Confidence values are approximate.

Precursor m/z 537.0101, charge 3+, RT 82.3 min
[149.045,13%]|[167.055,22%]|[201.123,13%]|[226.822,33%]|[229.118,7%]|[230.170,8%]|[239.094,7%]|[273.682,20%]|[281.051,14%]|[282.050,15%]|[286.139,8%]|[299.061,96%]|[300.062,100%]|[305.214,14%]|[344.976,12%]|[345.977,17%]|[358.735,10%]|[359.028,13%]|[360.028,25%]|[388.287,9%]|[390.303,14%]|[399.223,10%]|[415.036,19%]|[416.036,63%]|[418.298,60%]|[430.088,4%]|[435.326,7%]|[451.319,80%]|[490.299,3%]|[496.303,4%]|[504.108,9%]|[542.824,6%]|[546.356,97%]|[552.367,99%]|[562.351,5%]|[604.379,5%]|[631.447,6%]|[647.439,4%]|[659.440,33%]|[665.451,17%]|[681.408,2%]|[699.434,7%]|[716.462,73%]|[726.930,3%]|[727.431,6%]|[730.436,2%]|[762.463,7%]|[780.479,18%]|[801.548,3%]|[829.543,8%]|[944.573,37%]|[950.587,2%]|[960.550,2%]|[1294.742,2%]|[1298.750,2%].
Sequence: [TMTpro]-IQLGLDLTK[TMTpro] (60%) / [TMTpro]-IQLGIDLTK[TMTpro] (35%)
Precursor neutral mass: 1608.008 Da
Ions assigned (top candidate):
201.123 LD-CO internal
229.118 LD internal
286.139 GLD internal
305.214 whole tag
390.303 a1
399.223 LGLD internal
418.298 b1
451.319 y1
546.356 b2
552.367 y2
631.447 a3
647.439 y3-H2O
659.440 b3
665.451 y3
699.434 b4-NH3
716.462 b4
762.463 y4-H2O
780.479 y4
801.548 a5
829.543 b5
944.573 b6
950.587 y6

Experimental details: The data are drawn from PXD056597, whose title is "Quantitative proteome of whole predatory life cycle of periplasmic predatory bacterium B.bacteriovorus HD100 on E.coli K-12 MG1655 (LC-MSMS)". Sample organism: Bdellovibrio bacteriovorus HD100. Experimental condition: strain: HD100 and K-12 MG1655; material: cell pellet; genotype: wild type; medium: Ca/HEPES buffer. Digestion of the proteins employed trypsin. Which instrument? Orbitrap Fusion Lumos.